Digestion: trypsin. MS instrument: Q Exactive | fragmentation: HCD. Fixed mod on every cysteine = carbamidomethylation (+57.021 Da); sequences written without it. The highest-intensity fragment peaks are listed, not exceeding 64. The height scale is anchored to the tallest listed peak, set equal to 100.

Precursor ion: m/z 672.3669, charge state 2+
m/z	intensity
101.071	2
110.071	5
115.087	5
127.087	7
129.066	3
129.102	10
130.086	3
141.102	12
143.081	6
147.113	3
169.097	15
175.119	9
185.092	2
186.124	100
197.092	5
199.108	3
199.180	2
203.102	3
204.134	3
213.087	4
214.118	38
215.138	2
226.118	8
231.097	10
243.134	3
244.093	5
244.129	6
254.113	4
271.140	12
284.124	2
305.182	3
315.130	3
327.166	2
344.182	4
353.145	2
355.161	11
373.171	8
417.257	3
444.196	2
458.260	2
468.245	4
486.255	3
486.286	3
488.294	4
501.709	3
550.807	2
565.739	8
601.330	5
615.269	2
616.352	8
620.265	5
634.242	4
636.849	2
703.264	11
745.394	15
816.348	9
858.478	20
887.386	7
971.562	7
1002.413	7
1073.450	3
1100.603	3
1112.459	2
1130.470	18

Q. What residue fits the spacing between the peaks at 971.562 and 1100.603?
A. Gap: 129.041 | Match: glutamate (E) | Residue mass: 129.043

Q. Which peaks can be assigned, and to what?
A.
175.12  y1 +R
417.26  y3 +NK
488.29  y4 +A
616.35  y5 +Q
745.39  y6 +E
858.48  y7 +I
971.56  y8 +I
486.29  y8^2
1100.60  y9 +E
550.81  y9^2
601.33  y10^2 +T
636.85  y11^2 +A
143.08  b2 +AA
244.13  b3 +T
373.17  b4 +E
486.26  b5 +I
226.12  b3-H2O
355.16  b4-H2O
468.25  b5-H2O
115.09  a2
458.26  a5
344.18  int TEI
101.07  immonium Q

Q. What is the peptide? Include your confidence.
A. AATEIIEQANKR, confident, 99%

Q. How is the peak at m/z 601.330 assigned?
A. The ion observed at m/z 601.330 is y10^2. It represents the last 10 residues (TEIIEQANKR), charge 2+.